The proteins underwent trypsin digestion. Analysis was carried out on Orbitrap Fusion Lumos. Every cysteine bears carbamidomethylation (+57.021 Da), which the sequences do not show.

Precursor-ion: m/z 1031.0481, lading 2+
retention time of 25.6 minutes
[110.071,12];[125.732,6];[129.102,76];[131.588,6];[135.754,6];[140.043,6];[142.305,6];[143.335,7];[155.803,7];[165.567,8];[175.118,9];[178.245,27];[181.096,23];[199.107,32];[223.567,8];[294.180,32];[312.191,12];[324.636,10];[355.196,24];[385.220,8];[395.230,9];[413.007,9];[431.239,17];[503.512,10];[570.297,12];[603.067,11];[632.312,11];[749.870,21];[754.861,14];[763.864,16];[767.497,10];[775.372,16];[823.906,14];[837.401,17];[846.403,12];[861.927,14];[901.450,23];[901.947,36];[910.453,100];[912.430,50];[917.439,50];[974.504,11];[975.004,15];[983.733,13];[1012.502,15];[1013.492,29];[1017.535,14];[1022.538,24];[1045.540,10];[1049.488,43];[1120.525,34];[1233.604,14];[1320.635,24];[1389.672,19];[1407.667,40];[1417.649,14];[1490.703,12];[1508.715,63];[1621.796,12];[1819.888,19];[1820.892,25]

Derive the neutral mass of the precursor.
M = (m/z − 1.00728) × 2 = 2060.082 Da.

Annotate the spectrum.
* 110.07 = imm H
* 129.10 = y1-H2O
* 181.10 = internal-PT-H2O
* 199.11 = internal-PT
* 294.18 = y2
* 312.19 = internal-PTI
* 431.24 = y3
* 632.31 = y5
* 754.86 = y13^2
* 775.37 = y6
* 861.93 = y15^2
* 901.45 = y16-H2O^2
* 901.95 = y16-NH3^2
* 910.45 = y16^2
* 912.43 = y7
* 974.50 = y17^2
* 975.00 = y17^2 13C
* 1022.54 = p-NH3^2
* 1049.49 = y8
* 1120.53 = y9
* 1233.60 = y10
* 1320.64 = y11
* 1389.67 = y12-H2O
* 1407.67 = y12
* 1490.70 = y13-H2O
* 1508.72 = y13
* 1621.80 = y14
* 1819.89 = y16
* 1820.89 = y16 13C

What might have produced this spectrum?
IKPTITSSLAHHE[Methyl]SNHFK [strong]

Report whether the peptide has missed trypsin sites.
Missed cleavages: none.